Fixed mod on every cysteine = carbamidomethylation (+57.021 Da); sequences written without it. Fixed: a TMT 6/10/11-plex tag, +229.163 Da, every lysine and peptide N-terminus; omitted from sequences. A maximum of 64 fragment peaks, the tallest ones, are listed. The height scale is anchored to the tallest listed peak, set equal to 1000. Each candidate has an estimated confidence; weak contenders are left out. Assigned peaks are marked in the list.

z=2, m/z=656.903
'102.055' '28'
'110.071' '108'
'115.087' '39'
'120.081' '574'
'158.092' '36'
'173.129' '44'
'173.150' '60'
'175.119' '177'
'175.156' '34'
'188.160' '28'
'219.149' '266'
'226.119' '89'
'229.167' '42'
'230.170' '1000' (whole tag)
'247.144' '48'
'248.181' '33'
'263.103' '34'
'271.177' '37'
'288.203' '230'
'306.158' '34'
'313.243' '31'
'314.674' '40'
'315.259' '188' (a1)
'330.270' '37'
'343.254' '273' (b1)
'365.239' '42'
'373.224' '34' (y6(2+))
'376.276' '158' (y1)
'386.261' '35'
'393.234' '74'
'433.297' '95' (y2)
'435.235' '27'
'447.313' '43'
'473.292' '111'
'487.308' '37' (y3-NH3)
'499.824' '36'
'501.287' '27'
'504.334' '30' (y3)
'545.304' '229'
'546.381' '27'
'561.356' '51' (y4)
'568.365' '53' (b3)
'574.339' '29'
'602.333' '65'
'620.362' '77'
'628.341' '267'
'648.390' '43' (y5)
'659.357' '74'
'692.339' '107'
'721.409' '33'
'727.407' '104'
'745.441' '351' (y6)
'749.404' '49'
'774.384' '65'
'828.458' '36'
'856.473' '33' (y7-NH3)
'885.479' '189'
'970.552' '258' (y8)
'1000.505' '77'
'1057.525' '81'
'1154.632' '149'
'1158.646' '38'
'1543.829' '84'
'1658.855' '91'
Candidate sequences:
#1 LPQPSGAGK: 0.99
Monoisotopic mass: 1311.7916 Da
Explained intensity: 38%
Bonds covered: 7 of 8
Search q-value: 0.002
Source protein: Zinc finger C2HC domain-containing protein 1A (ZC2HC1A, Q96GY0)
Position in protein: 190-198
Organism: Homo sapiens
Neutral mass: 1311.791 Da
Residues whose order the peaks leave open: P2-Q3

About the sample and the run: The sample analysed here came from Homo sapiens. Conditions of this sample: material: esophageal biopsy; multiplexed: Barrett's esophagus, paired adjacent normal and non-Barrett's control biopsies. Proteolysis was carried out with trypsin. MS/MS acquired on Q Exactive HF-X. Note that fragments of known charge are reported as if singly charged.